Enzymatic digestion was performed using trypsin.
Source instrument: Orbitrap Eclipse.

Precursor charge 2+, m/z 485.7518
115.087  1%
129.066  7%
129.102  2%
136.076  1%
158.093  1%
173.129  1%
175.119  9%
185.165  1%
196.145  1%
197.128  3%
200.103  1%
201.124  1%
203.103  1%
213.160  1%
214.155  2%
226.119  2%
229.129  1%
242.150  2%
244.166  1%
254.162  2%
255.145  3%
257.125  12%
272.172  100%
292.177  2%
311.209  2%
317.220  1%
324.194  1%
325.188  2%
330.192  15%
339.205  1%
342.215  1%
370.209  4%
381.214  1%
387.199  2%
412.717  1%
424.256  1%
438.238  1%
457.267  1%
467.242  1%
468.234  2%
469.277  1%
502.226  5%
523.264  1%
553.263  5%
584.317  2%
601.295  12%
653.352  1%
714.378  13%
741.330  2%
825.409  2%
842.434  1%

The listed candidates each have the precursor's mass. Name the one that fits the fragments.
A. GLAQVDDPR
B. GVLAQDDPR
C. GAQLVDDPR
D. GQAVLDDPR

C = GAQLVDDPR. Series b and y, matched ions: 8 for A, 5 for B, 11 for C and 7 for D.

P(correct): 99%
Marked peaks:
- 129.066: b2
- 158.093: y1-NH3
- 175.119: y1
- 185.165: int(LV-CO)
- 200.103: int(AQ)
- 213.160: int(LV)
- 214.155: int(QL-CO)
- 229.129: a3
- 242.150: int(QL)
- 254.162: y2-H2O
- 255.145: y2-NH3
- 257.125: b3
- 272.172: y2
- 342.215: a4
- 370.209: b4
- 387.199: y3
- 412.717: y7-H2O++
- 469.277: b5
- 502.226: y4
- 601.295: y5
- 714.378: y6
- 825.409: y7-NH3
- 842.434: y7